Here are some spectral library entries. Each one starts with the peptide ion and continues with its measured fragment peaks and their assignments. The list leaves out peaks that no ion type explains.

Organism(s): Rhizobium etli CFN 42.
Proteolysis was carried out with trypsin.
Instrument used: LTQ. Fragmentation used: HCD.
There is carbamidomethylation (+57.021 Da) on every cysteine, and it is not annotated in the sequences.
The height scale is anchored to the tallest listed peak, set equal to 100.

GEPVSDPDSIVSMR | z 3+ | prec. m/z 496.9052
159.077 21 a2
175.119 20 y1
187.072 17 b2
284.161 8 internal-PVS
306.160 5 y2
383.193 12 b4
393.192 52 y3
399.188 35 internal-PVSD
492.261 100 y4
605.345 12 y5
611.268 12 internal-PVSDPD
692.377 20 y6
884.366 7 b9
904.457 21 y8
1106.516 16 y10
ID confidence: confident, 99%

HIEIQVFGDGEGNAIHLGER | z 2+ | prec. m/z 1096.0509
110.072 31 imm(H)
175.119 43 y1
223.156 76 a2
251.151 69 b2
361.183 22 y3
362.182 59 b3-H2O
380.191 48 b3
465.283 20 a4
474.269 17 y4
493.278 38 b4
611.326 39 y5
621.337 41 b5
720.405 56 b6
867.475 21 b7
966.514 34 y9
1039.522 30 b9
1087.049 16 p-H2O++
1087.549 34 p-H2O++ iso1
1152.577 98 y11
1267.601 18 y12
1324.631 71 y13
1471.695 100 y14
1570.768 39 y15
1698.817 23 y16
1811.922 20 y17
1812.893 20 b17-H2O
1940.934 23 y18
ID confidence: confident, 99%

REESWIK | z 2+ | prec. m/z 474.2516
129.103 23 y1-H2O
130.087 27 y1-NH3
147.113 45 y1
159.092 13 imm(W)
260.197 13 y2
344.657 7 b5++
415.195 7 b3
465.251 5 p-H2O++
465.739 7 p-NH3++
484.214 3 b4-H2O
502.227 25 b4
660.312 29 a5
670.296 4 b5-H2O
671.283 4 b5-NH3
688.307 100 b5
773.396 47 a6
801.391 47 b6
ID confidence: probable, 95%

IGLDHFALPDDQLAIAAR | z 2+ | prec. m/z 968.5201
110.072 4 imm(H)
175.119 5 y1
246.156 2 y2
253.094 3 internal-DH
257.141 2 internal-HF-CO
285.135 4 internal-HF
317.194 4 y3
356.173 2 internal-HFA
399.225 2 b4
400.162 2 internal-DHF
423.200 3 internal-GLDH
430.278 2 y4
469.258 3 internal-HFAL
471.200 3 internal-DHFA
501.315 2 y5
508.289 10 a5
536.284 14 b5
655.358 10 a6
665.342 2 b6-H2O
683.353 18 b6
726.395 5 a7
736.380 3 b7-H2O
742.459 12 y7
754.390 28 b7
769.412 7 y14++
839.480 7 y8-H2O
849.465 2 b8-H2O
857.486 11 y8
867.474 26 b8
911.980 2 y17++
959.516 5 p-H2O++
972.516 3 y9
1052.546 2 y10-NH3
1069.566 100 y10
1079.557 2 b10
1182.651 28 y11
1194.583 2 b11
1253.689 47 y12
1400.757 27 y13
1506.758 2 b14
1537.815 2 y14
ID confidence: confident, 99%

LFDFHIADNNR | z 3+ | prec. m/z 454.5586
110.072 34 imm(H)
120.081 58 imm(F)
175.119 23 y1
223.156 11 internal-HI-CO
233.165 30 a2
235.108 10 internal-FD-CO
251.151 10 internal-HI
257.140 7 internal-FH-CO
261.161 5 b2
263.103 7 internal-FD
285.135 19 internal-FH
322.188 8 internal-HIA
387.201 3 b6++
398.219 6 internal-FHI
400.162 29 internal-DFH
403.206 28 y3
420.210 40 y7++
437.214 4 internal-HIAD
493.745 17 y8++
513.247 5 internal-DFHI
518.233 16 y4
547.231 17 internal-FDFH
551.258 17 y9++
572.241 4 y5-NH3
589.270 100 y5
624.792 21 y10++
660.314 8 b5
685.324 3 y6-NH3
702.354 88 y6
839.413 18 y7
986.486 4 y8
ID confidence: confident, 99%

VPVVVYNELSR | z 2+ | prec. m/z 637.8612
169.134 48 a2
175.119 32 y1
197.129 74 b2
296.197 51 b3
367.272 13 a4
395.266 26 b4
432.221 31 y7-NH3++
531.289 54 y9-NH3++
588.326 27 y10++
618.321 15 y5
781.385 63 y6
880.453 84 y7
979.523 100 y8
1078.592 57 y9
1175.642 14 y10
ID confidence: confident, 99%